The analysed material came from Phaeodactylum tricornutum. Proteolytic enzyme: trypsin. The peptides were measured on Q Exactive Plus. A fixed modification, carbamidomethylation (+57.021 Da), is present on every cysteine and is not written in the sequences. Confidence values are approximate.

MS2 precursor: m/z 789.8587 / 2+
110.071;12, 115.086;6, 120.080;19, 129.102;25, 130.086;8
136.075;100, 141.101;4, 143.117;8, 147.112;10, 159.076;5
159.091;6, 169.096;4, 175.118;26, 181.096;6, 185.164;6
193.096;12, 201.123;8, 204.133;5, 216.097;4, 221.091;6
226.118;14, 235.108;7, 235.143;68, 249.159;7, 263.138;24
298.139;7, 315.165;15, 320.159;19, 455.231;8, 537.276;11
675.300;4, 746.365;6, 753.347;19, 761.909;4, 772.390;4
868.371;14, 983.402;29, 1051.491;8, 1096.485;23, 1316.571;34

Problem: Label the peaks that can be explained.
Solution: [(120.080, "immonium F"), (136.075, "immonium Y"), (175.118, "y1"), (193.096, "int(GY-CO)"), (221.091, "int(GY)"), (235.108, "int(SF)"), (235.143, "a2"), (263.138, "b2"), (320.159, "b3"), (537.276, "y4"), (753.347, "y6"), (868.371, "y7"), (983.402, "y8"), (1096.485, "y9"), (1316.571, "y11")]

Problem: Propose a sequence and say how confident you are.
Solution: YVGYLDDSESFQR - firm

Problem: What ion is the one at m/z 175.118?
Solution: The signal at m/z 175.118 is annotated y1: the last residue (R), charge 1+.

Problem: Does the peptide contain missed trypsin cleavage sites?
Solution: No missed sites.

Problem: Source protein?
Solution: Endo-1,3-beta-glucosidase (PHATRDRAFT_54681, B7G259), residues 462 to 474.